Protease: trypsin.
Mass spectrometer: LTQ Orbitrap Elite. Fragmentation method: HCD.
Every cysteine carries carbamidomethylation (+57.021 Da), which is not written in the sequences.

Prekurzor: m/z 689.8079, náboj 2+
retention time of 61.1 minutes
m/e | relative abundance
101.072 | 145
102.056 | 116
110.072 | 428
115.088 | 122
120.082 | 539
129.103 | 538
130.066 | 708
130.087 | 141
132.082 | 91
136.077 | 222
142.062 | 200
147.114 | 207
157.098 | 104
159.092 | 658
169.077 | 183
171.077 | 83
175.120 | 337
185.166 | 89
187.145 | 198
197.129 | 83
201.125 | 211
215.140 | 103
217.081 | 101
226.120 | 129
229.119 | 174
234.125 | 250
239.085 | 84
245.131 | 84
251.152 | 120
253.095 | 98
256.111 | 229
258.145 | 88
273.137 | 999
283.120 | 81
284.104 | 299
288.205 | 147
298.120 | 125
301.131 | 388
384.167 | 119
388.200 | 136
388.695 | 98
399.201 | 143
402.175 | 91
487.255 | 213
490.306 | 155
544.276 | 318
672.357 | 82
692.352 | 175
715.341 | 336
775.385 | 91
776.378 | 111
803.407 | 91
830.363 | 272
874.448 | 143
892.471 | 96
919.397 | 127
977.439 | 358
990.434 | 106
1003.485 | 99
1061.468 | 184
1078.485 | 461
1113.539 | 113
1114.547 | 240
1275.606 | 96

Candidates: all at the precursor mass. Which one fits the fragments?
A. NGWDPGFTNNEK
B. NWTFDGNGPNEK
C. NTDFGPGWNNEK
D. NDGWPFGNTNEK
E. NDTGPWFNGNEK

B, i.e. NWTFDGNGPNEK. The matched b and y ions number 1 for A, 9 for B, 1 for C, 1 for D and 1 for E.

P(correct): 99%
Fragment ions:
| m/z | ion |
|---|---|
| 102.056 | imm(E) |
| 120.082 | imm(F) |
| 129.103 | y1-H2O |
| 130.087 | y1-NH3 |
| 147.114 | y1 |
| 159.092 | imm(W) |
| 258.145 | y2-H2O |
| 273.137 | a2 |
| 283.120 | b2-H2O |
| 284.104 | b2-NH3 |
| 301.131 | b2 |
| 384.167 | b3-H2O |
| 402.175 | b3 |
| 487.255 | y4 |
| 544.276 | y5 |
| 715.341 | y7 |
| 830.363 | y8 |
| 977.439 | y9 |
| 1061.468 | y10-NH3 |
| 1078.485 | y10 |